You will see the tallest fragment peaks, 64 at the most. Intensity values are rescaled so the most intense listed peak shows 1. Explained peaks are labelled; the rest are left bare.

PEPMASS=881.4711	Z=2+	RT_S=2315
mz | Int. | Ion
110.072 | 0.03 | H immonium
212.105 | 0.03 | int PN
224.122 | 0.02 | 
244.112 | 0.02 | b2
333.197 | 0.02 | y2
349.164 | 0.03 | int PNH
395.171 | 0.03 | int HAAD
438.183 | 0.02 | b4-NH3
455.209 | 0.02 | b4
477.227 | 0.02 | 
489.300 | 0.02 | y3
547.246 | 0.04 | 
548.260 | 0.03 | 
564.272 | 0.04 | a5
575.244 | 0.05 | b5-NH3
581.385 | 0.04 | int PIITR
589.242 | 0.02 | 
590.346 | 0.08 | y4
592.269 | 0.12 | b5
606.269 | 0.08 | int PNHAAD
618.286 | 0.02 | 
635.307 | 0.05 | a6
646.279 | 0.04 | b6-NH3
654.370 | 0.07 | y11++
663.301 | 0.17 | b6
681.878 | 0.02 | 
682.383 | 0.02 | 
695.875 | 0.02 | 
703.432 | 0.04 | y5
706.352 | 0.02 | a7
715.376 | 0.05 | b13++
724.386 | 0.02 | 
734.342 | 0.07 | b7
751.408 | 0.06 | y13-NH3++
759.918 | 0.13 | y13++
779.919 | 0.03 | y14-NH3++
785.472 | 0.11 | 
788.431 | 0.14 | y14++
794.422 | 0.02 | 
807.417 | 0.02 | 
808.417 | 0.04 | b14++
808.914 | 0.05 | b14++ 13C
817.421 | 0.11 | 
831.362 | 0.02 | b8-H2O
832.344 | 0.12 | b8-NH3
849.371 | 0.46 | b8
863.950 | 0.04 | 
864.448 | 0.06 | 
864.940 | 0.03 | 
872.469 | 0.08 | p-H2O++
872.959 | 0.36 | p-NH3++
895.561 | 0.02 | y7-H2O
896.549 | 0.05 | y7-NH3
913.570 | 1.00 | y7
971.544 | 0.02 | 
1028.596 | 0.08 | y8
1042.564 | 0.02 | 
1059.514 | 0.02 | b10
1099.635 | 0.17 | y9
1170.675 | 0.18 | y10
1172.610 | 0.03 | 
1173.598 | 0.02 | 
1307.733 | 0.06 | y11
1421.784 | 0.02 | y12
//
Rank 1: WGPNHAADPIITRWK
Match confidence: high, 99%
Elemental formula: C82H120N24O20
Mass error: +9.4 ppm
Intensity explained: 86%
Cleavages seen: 13 of 14
Source protein: ADP-ribose pyrophosphatase, mitochondrial (NUDT9, Q9BW91)
Measured neutral mass: 1760.928 Da
Residues the ladder does not order: P9-I10

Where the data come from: The specimen is from Homo sapiens. Protease for the digest: trypsin. Note that fragmentation was by HCD.